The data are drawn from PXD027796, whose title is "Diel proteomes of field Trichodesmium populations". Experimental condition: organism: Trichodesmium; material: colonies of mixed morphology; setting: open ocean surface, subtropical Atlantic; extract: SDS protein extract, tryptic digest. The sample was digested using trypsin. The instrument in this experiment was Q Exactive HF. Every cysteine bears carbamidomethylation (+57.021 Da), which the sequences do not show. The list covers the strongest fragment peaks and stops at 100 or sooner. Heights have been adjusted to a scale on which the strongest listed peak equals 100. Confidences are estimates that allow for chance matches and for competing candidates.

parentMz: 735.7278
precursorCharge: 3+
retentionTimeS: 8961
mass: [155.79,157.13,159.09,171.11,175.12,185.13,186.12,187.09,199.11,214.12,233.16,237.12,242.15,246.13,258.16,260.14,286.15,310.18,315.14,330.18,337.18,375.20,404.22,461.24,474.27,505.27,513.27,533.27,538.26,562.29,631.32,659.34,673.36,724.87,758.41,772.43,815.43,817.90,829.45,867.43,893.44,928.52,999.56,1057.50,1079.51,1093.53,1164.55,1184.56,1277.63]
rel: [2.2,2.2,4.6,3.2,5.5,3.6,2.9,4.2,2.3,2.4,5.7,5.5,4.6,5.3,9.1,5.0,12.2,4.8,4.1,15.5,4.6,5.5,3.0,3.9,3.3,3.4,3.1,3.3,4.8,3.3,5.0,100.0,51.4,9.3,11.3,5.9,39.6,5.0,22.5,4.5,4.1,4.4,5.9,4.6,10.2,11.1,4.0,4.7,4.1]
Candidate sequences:
1) CLNGLKETYIALGVPATSAAR, 90%
Modified residues: only the fixed ones | Theoretical neutral mass: 2204.1623 Da | Mass error: -0.3 ppm | Explained intensity: 35% | Backbone bonds with an ion: 8 of 20 | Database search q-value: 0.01
Peak annotations: y1 = 175.12 | y4 = 404.22 | y5 = 505.27 | y7 = 673.36 | y7++ = 337.18 | y8 = 772.43 | y9 = 829.45 | b9 = 1079.51 | b15++ = 815.43 | a2 = 246.13 | internal-ALG = 242.15